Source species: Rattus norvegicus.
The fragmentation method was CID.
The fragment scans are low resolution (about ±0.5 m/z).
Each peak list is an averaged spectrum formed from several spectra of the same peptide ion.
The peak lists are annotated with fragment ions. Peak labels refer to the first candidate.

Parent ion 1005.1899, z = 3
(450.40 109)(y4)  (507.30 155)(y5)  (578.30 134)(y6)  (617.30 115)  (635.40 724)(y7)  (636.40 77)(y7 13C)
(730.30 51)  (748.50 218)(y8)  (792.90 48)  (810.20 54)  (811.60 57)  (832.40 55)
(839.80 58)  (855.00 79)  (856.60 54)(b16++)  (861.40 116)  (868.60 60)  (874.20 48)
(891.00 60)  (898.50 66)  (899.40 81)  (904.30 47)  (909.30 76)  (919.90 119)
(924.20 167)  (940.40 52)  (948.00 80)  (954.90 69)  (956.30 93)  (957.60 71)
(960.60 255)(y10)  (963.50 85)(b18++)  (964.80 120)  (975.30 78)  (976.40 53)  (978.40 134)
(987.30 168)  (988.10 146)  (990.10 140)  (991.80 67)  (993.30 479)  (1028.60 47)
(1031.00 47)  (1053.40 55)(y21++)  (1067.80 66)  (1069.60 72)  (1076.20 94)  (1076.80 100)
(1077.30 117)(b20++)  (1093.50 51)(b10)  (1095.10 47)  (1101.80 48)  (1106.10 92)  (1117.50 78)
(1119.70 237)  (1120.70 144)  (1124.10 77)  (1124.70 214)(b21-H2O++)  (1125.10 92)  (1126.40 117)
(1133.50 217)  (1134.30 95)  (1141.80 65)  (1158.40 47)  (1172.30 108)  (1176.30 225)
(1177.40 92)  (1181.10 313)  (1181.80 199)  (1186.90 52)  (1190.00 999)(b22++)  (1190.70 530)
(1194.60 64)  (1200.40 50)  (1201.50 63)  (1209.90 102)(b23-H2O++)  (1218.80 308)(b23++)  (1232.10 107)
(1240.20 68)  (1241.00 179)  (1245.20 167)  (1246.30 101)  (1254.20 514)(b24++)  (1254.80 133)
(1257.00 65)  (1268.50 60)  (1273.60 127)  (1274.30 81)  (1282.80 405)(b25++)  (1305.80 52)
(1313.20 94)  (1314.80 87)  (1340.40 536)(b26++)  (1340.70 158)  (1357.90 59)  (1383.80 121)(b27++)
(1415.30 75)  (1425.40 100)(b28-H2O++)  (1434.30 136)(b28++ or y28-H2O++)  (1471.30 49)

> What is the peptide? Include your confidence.
KAETNM[Oxidation]AFSPFSIASLLTQVLLGAGDSTK, firm

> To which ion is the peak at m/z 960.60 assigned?
The m/z 960.60 peak is y10, meaning the last 10 residues (VLLGAGDSTK), charge 1+.

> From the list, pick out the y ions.
y4, y5, y6, y7, y8, y10 and y21.